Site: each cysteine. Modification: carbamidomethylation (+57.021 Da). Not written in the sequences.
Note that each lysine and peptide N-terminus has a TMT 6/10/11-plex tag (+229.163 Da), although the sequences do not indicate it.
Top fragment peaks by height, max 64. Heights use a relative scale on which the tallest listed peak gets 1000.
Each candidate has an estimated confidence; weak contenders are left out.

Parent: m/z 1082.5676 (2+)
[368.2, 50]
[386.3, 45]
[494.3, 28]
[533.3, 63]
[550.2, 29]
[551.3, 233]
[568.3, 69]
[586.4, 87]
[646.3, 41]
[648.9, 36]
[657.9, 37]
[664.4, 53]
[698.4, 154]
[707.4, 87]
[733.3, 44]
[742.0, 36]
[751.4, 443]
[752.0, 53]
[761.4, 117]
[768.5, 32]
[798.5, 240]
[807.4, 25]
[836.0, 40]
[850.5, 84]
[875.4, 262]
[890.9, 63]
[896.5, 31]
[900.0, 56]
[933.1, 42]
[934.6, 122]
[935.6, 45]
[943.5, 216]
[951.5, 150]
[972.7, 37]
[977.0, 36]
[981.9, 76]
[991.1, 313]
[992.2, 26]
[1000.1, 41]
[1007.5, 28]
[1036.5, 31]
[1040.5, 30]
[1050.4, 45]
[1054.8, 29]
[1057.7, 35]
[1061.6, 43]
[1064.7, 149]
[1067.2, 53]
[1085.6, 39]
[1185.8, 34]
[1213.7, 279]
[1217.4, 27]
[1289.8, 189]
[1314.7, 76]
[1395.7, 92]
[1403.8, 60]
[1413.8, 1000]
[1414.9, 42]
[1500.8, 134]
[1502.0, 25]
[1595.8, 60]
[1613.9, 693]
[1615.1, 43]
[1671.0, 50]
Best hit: SESLDNPIQTVSLGQSLF 99%
Chemical formula: C92[13C]4H155N22[15N]O33; Mass error: -2.6 ppm; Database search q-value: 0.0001; Protein match: Nodal modulator 1 (Nomo1, D3ZSA9); Residues whose order the peaks leave open: S1-D5, Q15-F18
Peak identities:
- y4, 494.3
- y5, 551.3
- y6, 664.4
- y7, 751.4
- b5, 761.4
- y8, 850.5
- b6, 875.4
- y9-NH3, 934.6
- y9-NH3 13C, 935.6
- y9, 951.5
- b7, 972.7
- a8, 1057.7
- y10-H2O, 1061.6
- b8, 1085.6
- b9, 1213.7
- y12, 1289.8
- b10, 1314.7
- b11-H2O, 1395.7
- y13, 1403.8
- b11, 1413.8
- b11 13C, 1414.9
- b12, 1500.8
- b12 13C, 1502.0
- b13-H2O, 1595.8
- b13, 1613.9
- b13 13C, 1615.1
- b14, 1671.0

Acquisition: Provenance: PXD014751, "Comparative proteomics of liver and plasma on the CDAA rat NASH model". Source species: Rattus norvegicus. Experimental condition: strain: Han Wistar (RjHan:WI); time: 12 weeks on diet; diet: CDAA and CSAA animals mixed in one TMT plex. Proteolysis was carried out with trypsin. Instrument and fragmentation method: Orbitrap Fusion Lumos, CID. Fragments were measured at unit resolution, so match them within 0.5 m/z.